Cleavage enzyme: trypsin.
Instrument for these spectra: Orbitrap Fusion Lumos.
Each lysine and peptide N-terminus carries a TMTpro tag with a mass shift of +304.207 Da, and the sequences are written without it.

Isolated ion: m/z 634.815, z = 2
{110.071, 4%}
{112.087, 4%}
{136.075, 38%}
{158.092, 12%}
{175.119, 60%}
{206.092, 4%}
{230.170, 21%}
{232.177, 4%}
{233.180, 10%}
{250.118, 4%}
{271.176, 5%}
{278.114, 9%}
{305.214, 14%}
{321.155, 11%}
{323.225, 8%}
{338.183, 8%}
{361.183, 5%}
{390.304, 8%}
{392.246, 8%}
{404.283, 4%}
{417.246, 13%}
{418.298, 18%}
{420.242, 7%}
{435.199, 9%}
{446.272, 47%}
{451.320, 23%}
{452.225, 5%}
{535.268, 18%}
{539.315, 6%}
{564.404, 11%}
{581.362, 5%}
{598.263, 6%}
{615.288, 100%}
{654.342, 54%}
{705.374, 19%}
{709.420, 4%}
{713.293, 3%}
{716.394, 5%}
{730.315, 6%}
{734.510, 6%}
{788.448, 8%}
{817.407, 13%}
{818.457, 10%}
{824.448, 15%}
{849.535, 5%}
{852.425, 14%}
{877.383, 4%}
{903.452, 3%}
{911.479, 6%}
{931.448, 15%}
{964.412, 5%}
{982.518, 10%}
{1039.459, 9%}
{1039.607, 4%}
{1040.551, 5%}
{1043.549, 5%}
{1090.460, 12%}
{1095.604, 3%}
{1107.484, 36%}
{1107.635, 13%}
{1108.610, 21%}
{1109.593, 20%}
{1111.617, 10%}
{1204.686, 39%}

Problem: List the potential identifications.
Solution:
- SFDYNYR [firm, 99%]

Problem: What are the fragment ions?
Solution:
y1+ +R	175.119
y2+ +Y	338.183
y3+ +N	452.225
y4+ +Y	615.288
y5+ +D	730.315
y6+ +F	877.383
b1+ +S	392.246
b2+ +F	539.315
b3+ +D	654.342
b4+ +Y	817.407
b5+ +N	931.448
y1-NH3+	158.092
y2-NH3+	321.155
y3-NH3+	435.199
y4-NH3+	598.263
y5-NH3+	713.293
a5+	903.452
int YN-CO	250.118
int YN	278.114
Imm-R-NH3	112.087
Imm-Y	136.075
cleaved tag	305.214

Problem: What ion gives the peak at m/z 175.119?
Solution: The ion observed at m/z 175.119 is y1+. It represents the last residue (R), charge 1+.

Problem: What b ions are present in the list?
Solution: b1, b2, b3, b4 and b5.